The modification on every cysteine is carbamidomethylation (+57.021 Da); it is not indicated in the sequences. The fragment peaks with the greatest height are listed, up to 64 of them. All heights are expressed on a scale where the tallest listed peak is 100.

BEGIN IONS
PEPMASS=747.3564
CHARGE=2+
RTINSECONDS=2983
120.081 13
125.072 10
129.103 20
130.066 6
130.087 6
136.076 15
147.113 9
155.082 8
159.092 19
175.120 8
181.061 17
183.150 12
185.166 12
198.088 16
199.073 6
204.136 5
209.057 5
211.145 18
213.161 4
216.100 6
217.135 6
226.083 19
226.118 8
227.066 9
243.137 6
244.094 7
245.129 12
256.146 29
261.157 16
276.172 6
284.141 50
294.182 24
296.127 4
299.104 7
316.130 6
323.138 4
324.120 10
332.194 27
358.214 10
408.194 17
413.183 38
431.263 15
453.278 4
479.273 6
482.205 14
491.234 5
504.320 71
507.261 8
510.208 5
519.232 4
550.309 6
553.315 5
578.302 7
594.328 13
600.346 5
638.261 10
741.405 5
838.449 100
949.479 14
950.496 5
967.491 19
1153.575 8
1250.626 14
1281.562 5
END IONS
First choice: QDPWEPFYVAGGK
P(correct): 0.99
Modified residues: none | Chemical formula: C71H96N16O20 | Calculated mass: 1492.6987 Da | Precursor error: -0.3 ppm | Order not fixed by the main ion series: Q1-D2, P6-F7
Fragment assignments: 147.11 [y1], 204.14 [y2], 261.16 [y3], 332.19 [y4], 431.26 [y5], 594.33 [y6], 838.45 [y8], 967.49 [y9], 1153.58 [y10], 1250.63 [y11], 244.09 [b2], 129.10 [y1-H2O], 130.09 [y1-NH3], 949.48 [y9-H2O], 226.08 [b2-H2O], 227.07 [b2-NH3], 323.14 [b3-H2O], 324.12 [b3-NH3], 638.26 [b5-H2O], 216.10 [a2], 217.14 [internal PF-CO], 245.13 [internal PF], 256.15 [internal PW-CO], 284.14 [internal PW], 316.13 [internal WE], 408.19 [internal PFY], 413.18 [internal PWE], 507.26 [internal PFYV], 578.30 [internal PFYVA], 120.08 [imm(F)], 136.08 [imm(Y)], 159.09 [imm(W)]

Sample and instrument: The sample material stems from Homo sapiens. Note that fragmentation was by HCD.